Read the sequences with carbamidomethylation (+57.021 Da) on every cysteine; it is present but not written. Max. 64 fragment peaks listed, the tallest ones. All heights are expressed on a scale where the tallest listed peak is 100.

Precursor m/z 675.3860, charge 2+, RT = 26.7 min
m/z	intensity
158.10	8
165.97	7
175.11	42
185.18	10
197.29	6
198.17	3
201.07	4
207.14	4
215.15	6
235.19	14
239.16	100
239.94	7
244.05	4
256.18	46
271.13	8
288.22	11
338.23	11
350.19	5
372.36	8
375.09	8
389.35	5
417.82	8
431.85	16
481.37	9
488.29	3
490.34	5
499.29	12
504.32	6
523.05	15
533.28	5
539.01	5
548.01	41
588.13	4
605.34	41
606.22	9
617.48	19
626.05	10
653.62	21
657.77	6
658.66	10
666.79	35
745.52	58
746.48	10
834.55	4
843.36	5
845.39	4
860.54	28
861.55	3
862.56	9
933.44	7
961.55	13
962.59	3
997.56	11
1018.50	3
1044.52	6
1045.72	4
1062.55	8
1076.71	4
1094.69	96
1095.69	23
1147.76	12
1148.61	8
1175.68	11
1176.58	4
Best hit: VRPHDSGLVTLR 99%
Mods: none; Formula: C58H100N20O17; Error: -0.1 ppm; Backbone bonds with an ion: 9 of 11; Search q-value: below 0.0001; Species: Mycolicibacterium smegmatis
What each peak is: 175.11 [y1], 288.22 [y2], 389.35 [y3], 488.29 [y4], 745.52 [y7], 860.54 [y8], 997.56 [y9], 499.29 [y9^2], 1094.69 [y10], 548.01 [y10^2], 626.05 [y11^2], 256.18 [b2], 490.34 [b4], 605.34 [b5], 862.56 [b8], 431.85 [b8^2], 961.55 [b9], 481.37 [b9^2], 1062.55 [b10], 1175.68 [b11], 158.10 [y1-NH3], 271.13 [y2-NH3], 1076.71 [y10-H2O], 239.16 [b2-NH3], 845.39 [b8-NH3], 1044.52 [b10-H2O], 834.55 [a8], 666.79 [p-H2O^2], 606.22 [b5+i], 746.48 [y7+i], 861.55 [y8+i], 962.59 [b9+i], 1095.69 [y10+i], 1176.58 [b11+i]

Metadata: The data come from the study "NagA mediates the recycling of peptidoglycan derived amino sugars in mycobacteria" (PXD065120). Species of origin: Mycolicibacterium smegmatis. Recorded for this sample: material: whole cells; medium: Middlebrook 7H9; time: mid-exponential phase (OD600 0.8); genotype: wild type. The protease here was trypsin. Recorded on Orbitrap Fusion. Fragment m/z values are accurate only to about 0.5.